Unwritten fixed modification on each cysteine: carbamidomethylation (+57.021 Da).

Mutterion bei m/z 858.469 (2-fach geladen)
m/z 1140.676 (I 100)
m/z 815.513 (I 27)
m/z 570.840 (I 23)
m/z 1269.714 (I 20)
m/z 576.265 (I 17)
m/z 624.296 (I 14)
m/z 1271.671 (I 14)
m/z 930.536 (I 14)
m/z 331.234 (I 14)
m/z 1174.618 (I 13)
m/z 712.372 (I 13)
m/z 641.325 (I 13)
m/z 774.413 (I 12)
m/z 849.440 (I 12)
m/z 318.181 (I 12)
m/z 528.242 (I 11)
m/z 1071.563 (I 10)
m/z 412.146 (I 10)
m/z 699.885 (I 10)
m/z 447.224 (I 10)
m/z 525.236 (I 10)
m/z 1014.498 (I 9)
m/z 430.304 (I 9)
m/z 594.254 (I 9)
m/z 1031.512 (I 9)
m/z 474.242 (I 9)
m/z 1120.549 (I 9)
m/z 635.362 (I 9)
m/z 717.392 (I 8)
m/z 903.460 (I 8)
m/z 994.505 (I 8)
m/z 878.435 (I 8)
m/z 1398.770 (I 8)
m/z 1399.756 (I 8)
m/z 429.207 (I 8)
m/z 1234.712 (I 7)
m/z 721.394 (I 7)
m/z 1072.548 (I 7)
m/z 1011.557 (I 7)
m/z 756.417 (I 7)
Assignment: FGLEEPLDGQILTKR, 90%
Elemental formula: C77H126N20O24 | Matched intensity: 50% | Protein's organism: Myxococcus xanthus
What each peak is:
318.181	b3
429.207	b4-18
447.224	b4
570.840	y10^2
576.265	b5
635.362	y11^2
699.885	y12^2
756.417	y13^2
815.513	y7
930.536	y8
1140.676	y10
1269.714	y11
1398.770	y12

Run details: Origin (species): Myxococcus xanthus DK 1622. Recorded for this sample: strain: DK1622 background; material: cells. Proteolytic enzyme: trypsin. Peptides were fragmented with HCD and the spectra were recorded on Orbitrap Exploris 480.